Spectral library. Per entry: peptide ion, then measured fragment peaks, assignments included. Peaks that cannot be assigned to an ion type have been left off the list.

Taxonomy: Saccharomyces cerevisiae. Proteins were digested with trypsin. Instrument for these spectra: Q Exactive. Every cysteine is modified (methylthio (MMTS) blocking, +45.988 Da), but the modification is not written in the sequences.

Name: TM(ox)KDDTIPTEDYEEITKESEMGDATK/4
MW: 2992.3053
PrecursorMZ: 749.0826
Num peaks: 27
249.089 16 b2
310.140 17 int(PTE-H2O)
319.198 22 y3
328.151 14 int(PTE)
443.175 59 int(PTED)
491.241 42 y5
537.183 16 int(EDYE)
607.239 52 b5
622.283 24 y6
690.270 61 b6-H2O
708.281 92 b6
724.987 14 y19 3+
757.366 20 b7-CH4SO
784.369 16 y14 2+
803.363 20 b7-H2O
821.360 93 b7
838.363 63 y8
865.891 17 y15 2+
949.387 16 y9-H2O
967.395 79 y9
1038.452 44 y18 2+
1078.478 18 b18 2+
1086.974 64 y19 2+
1095.492 19 y10
1196.530 100 y11
1309.628 22 y12
1438.661 42 y13
Confidence: 0.99

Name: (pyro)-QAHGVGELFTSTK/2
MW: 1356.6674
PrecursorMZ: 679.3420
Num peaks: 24
110.071 39 imm(H)
120.081 100 imm(F)
129.102 29 y1-H2O
130.086 16 y1-NH3
147.112 30 y1
195.087 9 int(HG)
233.164 22 int(LF-CO)
248.160 19 y2
261.159 13 int(LF)
292.139 25 a3
320.135 46 b3
335.191 22 y3
377.156 56 b4
436.239 22 y4
448.229 34 a5
476.223 34 b5
533.245 10 b6
583.306 11 y5
588.303 13 y11 2+
662.284 23 b7
696.387 9 y6
775.373 27 b8
882.452 44 y8
1038.544 33 y10
Confidence: 0.99

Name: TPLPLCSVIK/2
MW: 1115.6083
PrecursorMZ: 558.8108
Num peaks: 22
84.081 10 imm(K-NH3)
86.097 100 imm(L/I)
129.102 13 y1-H2O
130.086 9 y1-NH3
147.112 14 y1
171.112 31 a2
183.149 32 int(PL-CO)
199.107 34 b2
211.143 22 int(PL)
260.195 7 y2
294.179 10 b3-H2O
312.190 16 b3
360.140 8 int(PLC)
403.218 20 y7 2+
446.294 3 y4
447.169 8 int(PLCS)
546.241 14 int(PLCSV)
595.290 12 y5
659.322 11 int(PLCSVI)
708.382 9 y6
805.427 87 y7
918.508 18 y8
Confidence: 0.99